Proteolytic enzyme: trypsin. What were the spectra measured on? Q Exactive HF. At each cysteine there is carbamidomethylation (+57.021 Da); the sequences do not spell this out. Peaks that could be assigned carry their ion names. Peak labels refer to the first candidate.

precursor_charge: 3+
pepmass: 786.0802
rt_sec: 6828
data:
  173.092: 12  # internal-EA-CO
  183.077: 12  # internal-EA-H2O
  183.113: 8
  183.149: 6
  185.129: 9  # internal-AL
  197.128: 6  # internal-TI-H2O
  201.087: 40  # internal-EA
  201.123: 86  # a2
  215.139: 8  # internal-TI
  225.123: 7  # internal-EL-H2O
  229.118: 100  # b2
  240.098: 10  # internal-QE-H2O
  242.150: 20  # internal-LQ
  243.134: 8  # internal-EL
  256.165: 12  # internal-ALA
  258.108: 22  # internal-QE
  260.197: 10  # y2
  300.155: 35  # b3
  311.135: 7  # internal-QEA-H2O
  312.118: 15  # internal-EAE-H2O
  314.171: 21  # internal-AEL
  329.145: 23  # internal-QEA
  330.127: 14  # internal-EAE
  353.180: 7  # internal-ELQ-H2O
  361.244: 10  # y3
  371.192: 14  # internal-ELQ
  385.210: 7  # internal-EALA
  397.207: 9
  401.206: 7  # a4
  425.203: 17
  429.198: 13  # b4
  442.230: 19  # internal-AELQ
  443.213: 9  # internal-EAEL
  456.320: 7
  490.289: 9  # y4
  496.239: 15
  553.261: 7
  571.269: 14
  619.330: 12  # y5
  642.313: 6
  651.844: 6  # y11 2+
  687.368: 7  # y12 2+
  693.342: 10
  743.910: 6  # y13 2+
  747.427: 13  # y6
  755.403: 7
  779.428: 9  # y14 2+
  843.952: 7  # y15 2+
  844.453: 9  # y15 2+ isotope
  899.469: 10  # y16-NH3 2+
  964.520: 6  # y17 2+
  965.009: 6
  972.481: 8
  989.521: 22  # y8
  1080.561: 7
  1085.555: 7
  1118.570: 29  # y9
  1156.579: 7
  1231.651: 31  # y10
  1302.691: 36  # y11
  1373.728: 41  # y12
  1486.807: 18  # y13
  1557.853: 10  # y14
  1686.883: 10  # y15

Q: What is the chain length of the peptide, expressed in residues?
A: Number of residues: 21.

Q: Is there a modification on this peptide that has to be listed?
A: No, none to report.

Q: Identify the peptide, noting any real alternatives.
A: {"VEAELQEALAALENQKEETIK": "almost certain, 99%"}